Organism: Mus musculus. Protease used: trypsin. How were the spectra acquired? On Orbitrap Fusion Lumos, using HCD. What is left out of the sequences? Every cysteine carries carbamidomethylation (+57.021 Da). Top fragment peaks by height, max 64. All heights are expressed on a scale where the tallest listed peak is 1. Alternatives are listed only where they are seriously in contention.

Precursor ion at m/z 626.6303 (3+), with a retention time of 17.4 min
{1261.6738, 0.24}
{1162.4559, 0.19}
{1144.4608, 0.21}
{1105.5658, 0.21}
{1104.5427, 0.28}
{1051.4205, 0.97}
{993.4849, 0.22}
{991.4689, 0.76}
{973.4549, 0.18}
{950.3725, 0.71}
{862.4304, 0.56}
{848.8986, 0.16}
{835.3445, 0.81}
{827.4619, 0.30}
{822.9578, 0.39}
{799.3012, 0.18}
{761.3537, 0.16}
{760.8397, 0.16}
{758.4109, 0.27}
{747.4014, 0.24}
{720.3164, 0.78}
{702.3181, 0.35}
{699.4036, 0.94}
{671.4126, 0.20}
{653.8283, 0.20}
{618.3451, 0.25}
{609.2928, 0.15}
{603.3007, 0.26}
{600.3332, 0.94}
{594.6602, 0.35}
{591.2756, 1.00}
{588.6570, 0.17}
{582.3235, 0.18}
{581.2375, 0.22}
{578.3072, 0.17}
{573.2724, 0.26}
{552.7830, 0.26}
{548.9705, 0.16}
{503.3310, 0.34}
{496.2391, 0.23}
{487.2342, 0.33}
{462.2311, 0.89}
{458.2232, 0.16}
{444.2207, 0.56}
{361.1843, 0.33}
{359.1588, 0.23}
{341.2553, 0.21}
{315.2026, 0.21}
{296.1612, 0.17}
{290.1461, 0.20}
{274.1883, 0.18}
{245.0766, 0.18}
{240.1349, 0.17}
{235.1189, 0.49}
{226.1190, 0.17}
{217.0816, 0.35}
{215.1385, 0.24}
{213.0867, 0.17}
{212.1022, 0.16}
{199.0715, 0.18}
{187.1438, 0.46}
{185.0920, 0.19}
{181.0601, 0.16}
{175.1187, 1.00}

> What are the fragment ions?
  175.1187 y1 +R
  290.1461 y2 +D
  361.1843 y3 +A
  462.2311 y4 +T
  591.2756 y5 +E
  720.3164 y6 +E
  835.3445 y7 +D
  950.3725 y8 +D
  1051.4205 y9 +T
  341.2553 b3 +KIV
  600.3332 b6 +DSG
  699.4036 b7 +V
  827.4619 b8 +Q
  444.2207 y4-H2O
  1162.4559 y10-NH3
  581.2375 y10-H2O^2
  582.3235 b6-H2O
  671.4126 a7
  199.0715 internal-TD-H2O
  217.0816 internal-TD
  245.0766 internal-DE
  359.1588 internal-VDSG

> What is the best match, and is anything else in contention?
KIVDSGVQTDDEETADR (0.99)

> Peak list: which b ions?
b3, b6, b7 and b8.

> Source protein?
Protein piccolo (Pclo, Q9QYX7), residues 3368 to 3384.

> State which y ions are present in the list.
y1, y2, y3, y4, y5, y6, y7, y8 and y9.